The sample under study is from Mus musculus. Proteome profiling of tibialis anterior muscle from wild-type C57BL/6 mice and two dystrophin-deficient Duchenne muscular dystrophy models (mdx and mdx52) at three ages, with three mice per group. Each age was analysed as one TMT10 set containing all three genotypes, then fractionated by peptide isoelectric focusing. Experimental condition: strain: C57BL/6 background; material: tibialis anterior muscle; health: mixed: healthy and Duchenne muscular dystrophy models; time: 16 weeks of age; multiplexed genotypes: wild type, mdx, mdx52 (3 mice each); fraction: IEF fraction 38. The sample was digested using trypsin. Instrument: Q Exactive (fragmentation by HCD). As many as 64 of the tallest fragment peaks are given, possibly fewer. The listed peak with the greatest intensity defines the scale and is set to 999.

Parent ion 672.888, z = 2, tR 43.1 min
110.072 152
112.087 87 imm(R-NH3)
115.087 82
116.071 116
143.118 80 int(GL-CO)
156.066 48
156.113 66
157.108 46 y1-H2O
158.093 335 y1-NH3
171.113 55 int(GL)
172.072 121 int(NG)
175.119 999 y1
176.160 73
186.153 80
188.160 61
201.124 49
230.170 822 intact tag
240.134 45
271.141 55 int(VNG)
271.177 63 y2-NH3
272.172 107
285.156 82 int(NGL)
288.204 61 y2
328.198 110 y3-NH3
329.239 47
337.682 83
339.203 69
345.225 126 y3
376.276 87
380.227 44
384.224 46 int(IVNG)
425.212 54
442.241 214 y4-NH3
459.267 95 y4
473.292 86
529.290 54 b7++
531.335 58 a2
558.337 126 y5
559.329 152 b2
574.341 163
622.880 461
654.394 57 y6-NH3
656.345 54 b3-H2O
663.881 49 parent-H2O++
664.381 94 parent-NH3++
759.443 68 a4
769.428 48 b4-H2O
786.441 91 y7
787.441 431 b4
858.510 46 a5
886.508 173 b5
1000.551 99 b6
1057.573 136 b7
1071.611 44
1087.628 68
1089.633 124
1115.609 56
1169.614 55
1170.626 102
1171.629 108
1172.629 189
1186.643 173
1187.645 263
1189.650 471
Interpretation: (tmt)-TK(succ)DIVNGLR (prob. 0.90)
Modifications: a TMT 6/10/11-plex tag on the N-terminus and succinylation on K2; Calculated mass: 1343.7612 Da; Backbone bonds with an ion: 6 of 8; Protein's organism: Mus musculus; Observed mass: 1343.761 Da